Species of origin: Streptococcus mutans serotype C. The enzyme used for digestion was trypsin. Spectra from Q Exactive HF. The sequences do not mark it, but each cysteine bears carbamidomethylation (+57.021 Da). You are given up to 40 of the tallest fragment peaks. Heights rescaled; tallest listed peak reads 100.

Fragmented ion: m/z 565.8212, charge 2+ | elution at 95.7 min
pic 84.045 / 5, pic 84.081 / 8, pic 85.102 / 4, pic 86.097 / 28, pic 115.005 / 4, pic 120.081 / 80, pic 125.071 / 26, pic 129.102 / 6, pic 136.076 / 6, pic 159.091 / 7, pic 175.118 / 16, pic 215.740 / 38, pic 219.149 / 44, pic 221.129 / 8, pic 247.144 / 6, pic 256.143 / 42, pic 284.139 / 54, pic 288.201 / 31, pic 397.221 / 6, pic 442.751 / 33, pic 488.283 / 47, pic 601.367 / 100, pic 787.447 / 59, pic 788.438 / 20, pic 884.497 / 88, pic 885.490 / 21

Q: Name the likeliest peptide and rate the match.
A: VFPWIAEIR (prob. 99%)

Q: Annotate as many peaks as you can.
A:
* 84.05 = Imm-E-H2O
* 86.10 = Imm-L/I
* 120.08 = Imm-F
* 159.09 = Imm-W
* 175.12 = y1
* 219.15 = a2
* 247.14 = b2
* 256.14 = int(PW-CO)
* 284.14 = int(PW)
* 288.20 = y2
* 397.22 = int(PWI)
* 442.75 = y7(2+)
* 488.28 = y4
* 601.37 = y5
* 787.45 = y6
* 884.50 = y7

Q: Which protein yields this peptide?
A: Glutamate synthase large subunit (gltB, A0AAX1K0V6), residues 948 to 956.

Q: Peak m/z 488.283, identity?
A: Peak at m/z 488.283, assigned y4: the last 4 residues (AEIR), charge 1+.